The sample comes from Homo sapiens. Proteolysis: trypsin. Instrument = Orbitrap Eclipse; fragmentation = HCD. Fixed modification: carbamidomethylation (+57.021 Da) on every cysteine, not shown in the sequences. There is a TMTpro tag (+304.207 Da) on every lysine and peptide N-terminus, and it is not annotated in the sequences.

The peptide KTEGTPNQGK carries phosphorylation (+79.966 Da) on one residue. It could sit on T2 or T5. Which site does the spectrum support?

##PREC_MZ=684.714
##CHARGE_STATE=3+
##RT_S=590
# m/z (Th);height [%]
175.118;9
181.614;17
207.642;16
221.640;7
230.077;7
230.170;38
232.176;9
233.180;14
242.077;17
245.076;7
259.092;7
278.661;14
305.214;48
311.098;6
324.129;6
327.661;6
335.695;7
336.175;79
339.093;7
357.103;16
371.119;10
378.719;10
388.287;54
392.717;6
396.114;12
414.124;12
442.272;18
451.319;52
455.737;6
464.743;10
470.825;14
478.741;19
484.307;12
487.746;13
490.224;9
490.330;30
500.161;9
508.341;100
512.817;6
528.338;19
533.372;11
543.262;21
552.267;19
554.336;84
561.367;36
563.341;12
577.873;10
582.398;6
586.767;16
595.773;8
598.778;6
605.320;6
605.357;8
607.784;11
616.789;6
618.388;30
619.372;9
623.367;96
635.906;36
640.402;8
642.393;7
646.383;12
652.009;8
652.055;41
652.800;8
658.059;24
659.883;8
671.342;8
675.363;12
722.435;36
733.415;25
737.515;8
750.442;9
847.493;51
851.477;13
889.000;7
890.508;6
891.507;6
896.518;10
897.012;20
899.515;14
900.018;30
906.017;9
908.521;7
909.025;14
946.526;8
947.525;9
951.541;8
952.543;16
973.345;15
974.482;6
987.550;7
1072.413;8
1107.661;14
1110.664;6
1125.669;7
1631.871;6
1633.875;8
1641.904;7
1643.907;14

The site turns out to be T5: KTEGT[Phospho]PNQGK. Agreement with b3^2+ at 484.307, b4^2+ at 512.817 and y8^2+ at 607.784 is found for T5 but not for T2.

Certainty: 0.99
Peak identities: cleaved tag (305.214), y1 (451.319), b3^2+ (484.307), y2-H2O (490.330), y2 (508.341), b4^2+ (512.817), b5-H3PO4^2+ (554.336), y8^2+ (607.784), y3-H2O (618.388), y3-NH3 (619.372), parent-H3PO4^3+ (652.055), b7-H3PO4^2+ (659.883), y4-NH3 (733.415), b1 (737.515), y4 (750.442), y5 (847.493), y7-H3PO4 (987.550), b5-H3PO4 (1107.661)